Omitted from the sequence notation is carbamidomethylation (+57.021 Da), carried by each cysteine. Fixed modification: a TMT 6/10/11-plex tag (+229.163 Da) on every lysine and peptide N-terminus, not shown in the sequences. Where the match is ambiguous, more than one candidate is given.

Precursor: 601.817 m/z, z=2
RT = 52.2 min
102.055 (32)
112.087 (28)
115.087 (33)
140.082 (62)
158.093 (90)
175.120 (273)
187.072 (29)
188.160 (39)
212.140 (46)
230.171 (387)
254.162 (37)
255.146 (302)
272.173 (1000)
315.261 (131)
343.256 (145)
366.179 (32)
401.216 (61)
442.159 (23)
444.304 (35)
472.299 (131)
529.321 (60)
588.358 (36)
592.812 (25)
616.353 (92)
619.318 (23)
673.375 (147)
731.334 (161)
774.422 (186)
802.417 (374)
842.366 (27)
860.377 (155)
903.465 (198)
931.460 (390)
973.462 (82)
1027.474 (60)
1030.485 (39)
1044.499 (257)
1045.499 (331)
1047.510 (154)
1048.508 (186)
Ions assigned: 175.12 -> y1, 272.17 -> y2, 401.22 -> y3, 731.33 -> y7, 860.38 -> y8, 343.26 -> b1, 472.30 -> b2, 529.32 -> b3, 616.35 -> b4, 673.38 -> b5, 802.42 -> b6, 931.46 -> b7, 158.09 -> y1-NH3, 254.16 -> y2-H2O, 255.15 -> y2-NH3, 842.37 -> y8-H2O, 315.26 -> a1, 444.30 -> a2, 588.36 -> a4, 774.42 -> a6, 903.47 -> a7, 592.81 -> parent-H2O++, 187.07 -> int. EG, 102.06 -> imm E, 112.09 -> imm R-NH3, 230.17 -> whole tag
Match: IEGSGEEPR
Probability: 0.99
Elemental formula: C47[13C]4H84N13[15N]O19; Matched intensity: 77%; Backbone bonds with an ion: 8 of 8; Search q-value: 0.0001; Protein: tRNA threonylcarbamoyladenosine biosynthesis protein TsaE (Dhaf_1390, B8G2C8); Location: 129-137; Species: Desulfitobacterium hafniense

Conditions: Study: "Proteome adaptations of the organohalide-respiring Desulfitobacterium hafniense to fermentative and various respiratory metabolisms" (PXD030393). Organism: Desulfitobacterium hafniense DCB-2. Conditions of this sample: strain: DCB-2; material: cells; extract: OFF-Gel peptide fraction; fraction: 01. Protein digestion was performed with trypsin. Run on Orbitrap Fusion Lumos, fragmented with HCD.